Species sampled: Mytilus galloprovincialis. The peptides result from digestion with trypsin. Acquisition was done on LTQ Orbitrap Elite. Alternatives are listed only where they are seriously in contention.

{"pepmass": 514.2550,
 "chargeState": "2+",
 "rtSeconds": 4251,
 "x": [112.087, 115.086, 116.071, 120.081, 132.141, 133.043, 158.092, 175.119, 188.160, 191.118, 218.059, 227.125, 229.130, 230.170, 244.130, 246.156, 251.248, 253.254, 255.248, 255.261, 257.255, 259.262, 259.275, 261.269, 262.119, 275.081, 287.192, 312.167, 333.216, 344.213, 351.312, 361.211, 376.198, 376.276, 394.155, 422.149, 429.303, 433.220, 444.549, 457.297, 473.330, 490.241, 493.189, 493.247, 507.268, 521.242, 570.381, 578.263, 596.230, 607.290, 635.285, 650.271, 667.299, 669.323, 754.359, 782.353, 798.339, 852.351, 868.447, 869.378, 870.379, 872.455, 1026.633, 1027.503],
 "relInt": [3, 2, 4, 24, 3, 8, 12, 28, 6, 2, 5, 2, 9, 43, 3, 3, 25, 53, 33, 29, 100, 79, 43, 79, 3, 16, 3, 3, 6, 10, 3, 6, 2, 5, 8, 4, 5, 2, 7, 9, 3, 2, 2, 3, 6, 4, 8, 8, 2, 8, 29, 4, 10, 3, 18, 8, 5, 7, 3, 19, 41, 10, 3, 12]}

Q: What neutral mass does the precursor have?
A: 1026.495 Da. Working: subtract the proton mass 1.00728 from the m/z, then multiply by 2.

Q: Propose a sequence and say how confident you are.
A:
1) (+229.16)-MC(+57.02)GGFAR	99%

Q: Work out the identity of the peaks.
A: 230.170 = tag ion, 635.285 = b4, 175.119 = y1, 120.081 = Imm-F, 754.359 = a5, 1027.503 = p, 158.092 = y1-NH3, 667.299 = y6, 229.130 = y2-NH3, 578.263 = b3, 607.290 = a4, 782.353 = b5, 133.043 = Imm-C(cam), 361.211 = b1, 507.268 = y5, 333.216 = a1, 521.242 = b2, 650.271 = y6-NH3, 112.087 = Imm-R-NH3, 246.156 = y2, 493.247 = a2, 376.198 = y3-NH3, 490.241 = y5-NH3, 433.220 = y4-NH3

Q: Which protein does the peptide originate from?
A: WSC domain-containing protein (MGAL_10B022688, A0A8B6FGG3), residues 108 to 114.

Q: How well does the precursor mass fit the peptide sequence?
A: Error +1.2 ppm vs. calculated m/z 514.2544.

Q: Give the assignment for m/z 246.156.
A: m/z 246.156: y2, the last 2 residues (AR), charge 1+.

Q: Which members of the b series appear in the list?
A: b1, b2, b3, b4 and b5.